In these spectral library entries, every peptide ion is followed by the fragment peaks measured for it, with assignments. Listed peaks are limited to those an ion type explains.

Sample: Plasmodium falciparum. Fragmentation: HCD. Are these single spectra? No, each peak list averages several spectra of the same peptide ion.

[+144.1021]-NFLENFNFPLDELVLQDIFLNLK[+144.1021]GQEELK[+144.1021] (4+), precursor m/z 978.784
{291.216, 43%} y1;{326.172, 64%} int(PLD);{340.150, 13%} int(LDE-H2O);{357.177, 29%} int(LEN);{358.162, 23%} int(LDE);{404.300, 26%} y2;{406.221, 15%} b2;{455.212, 63%} int(PLDE);{519.307, 40%} b3;{533.344, 13%} y3
{568.298, 31%} int(PLDEL);{673.898, 27%} y9^2+;{762.391, 51%} b5;{773.424, 19%} y5-NH3;{803.974, 27%} y11^2+;{847.465, 48%} y6;{918.029, 38%} y13^2+;{982.062, 49%} y14^2+;{1023.506, 70%} b7;{1038.603, 68%} y15^2+
{1039.104, 100%} y15^2+ 13C;{1088.139, 43%} y16^2+;{1119.669, 13%} y7;{1170.573, 87%} b8
Assignment confidence: very strong, 99%

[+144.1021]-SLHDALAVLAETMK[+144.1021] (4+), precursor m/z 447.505
{102.055, 12%} imm. E;{104.053, 6%} imm. M;{110.072, 6%} imm. H;{145.109, 5%} whole tag;{157.134, 4%} int(AL-CO);{173.093, 3%} int(AE-CO);{185.129, 5%} int(AL);{201.088, 5%} int(AE);{241.647, 8%} b3^2+;{284.199, 2%} int(LAV)
{291.216, 70%} y1;{299.161, 50%} b4^2+;{334.680, 100%} b5^2+;{345.228, 4%} b2;{382.216, 2%} b6-H2O^2+;{391.222, 69%} b6^2+;{422.258, 39%} y2;{426.741, 65%} b7^2+;{454.292, 2%} a3;{476.276, 6%} b8^2+
{482.287, 4%} b3;{505.296, 2%} y3-H2O;{523.306, 21%} y3;{597.315, 12%} b4;{634.339, 8%} y4-H2O;{652.350, 5%} y4;{668.353, 22%} b5;{705.376, 4%} y5-H2O;{723.387, 3%} y5;{781.437, 12%} b6
{852.475, 19%} b7;{951.544, 4%} b8
Assignment confidence: very strong, 99%

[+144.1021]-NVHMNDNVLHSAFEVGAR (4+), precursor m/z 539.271
{145.109, 23%} whole tag;{158.092, 11%} y1-NH3;{175.119, 19%} y1;{225.098, 6%} int(HS);{230.077, 10%} int(ND);{248.143, 11%} b3^2+;{251.150, 9%} int(LH);{259.152, 30%} b1;{303.178, 12%} y3;{313.664, 7%} b4^2+
{330.226, 10%} a2;{344.121, 8%} int(NDN);{358.220, 28%} b2;{370.685, 15%} b5^2+;{385.219, 10%} y4-NH3;{402.246, 68%} y4;{428.199, 37%} b6^2+;{467.290, 79%} a3;{476.215, 8%} b7-H2O^2+;{476.707, 36%} b7-NH3^2+
{485.220, 100%} b7^2+;{487.246, 11%} y9^2+;{495.280, 77%} b3;{513.282, 7%} y5-H2O;{526.240, 7%} b8-NH3^2+;{531.290, 49%} y5;{534.753, 68%} b8^2+;{535.019, 17%} precursor-NH3^4+;{626.319, 16%} b4;{678.357, 72%} y6
{749.394, 49%} y7;{818.415, 7%} y8-H2O;{836.427, 77%} y8;{969.433, 9%} b7;{973.485, 18%} y9
Assignment confidence: very strong, 99%